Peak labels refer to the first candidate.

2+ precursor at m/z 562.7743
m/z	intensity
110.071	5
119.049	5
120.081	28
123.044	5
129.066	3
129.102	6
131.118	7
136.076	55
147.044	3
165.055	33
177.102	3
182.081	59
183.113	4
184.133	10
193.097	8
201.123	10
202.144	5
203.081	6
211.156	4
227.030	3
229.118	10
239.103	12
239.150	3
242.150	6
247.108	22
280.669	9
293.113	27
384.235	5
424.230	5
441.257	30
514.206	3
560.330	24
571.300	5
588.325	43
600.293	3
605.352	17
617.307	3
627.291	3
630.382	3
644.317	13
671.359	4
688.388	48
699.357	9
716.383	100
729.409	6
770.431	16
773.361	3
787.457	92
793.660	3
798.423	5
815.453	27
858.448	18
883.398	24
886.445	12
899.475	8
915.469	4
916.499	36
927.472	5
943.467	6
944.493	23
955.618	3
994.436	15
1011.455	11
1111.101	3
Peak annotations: 182.081 y1; 136.076 Imm-Y; 883.398 y7; 858.448 a7; 994.436 y8-NH3; 644.317 b5; 239.103 y2; 886.445 b7; 1011.455 y8; 943.467 b8; 242.150 b2; 915.469 a8; 627.291 b5-NH3
Best candidate: IQMRDLEGY
Certainty: 99%
Not ruled out: n/a
PTMs: none
Molecular formula: C48H77N13O16S
Error: +0.8 ppm
Bonds covered: 5 of 8
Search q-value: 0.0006
Apparently also in the isolation window: RVQGFQVEY/2 at m/z 563.29, with 384.235 b3; 441.257 b4; 588.325 b5; 716.383 b6; 815.453 b7; 944.493 b8

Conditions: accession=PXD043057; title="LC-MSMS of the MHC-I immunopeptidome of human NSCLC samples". The sample was prepared from Homo sapiens. The sample: material: lung tumor tissue; clinical group: non-small cell lung carcinoma; extract: MHC class I immunoprecipitation (W6/32), eluted peptides. The peptides under study were measured in the absence of a protease digestion step. The instrument was orbitrap.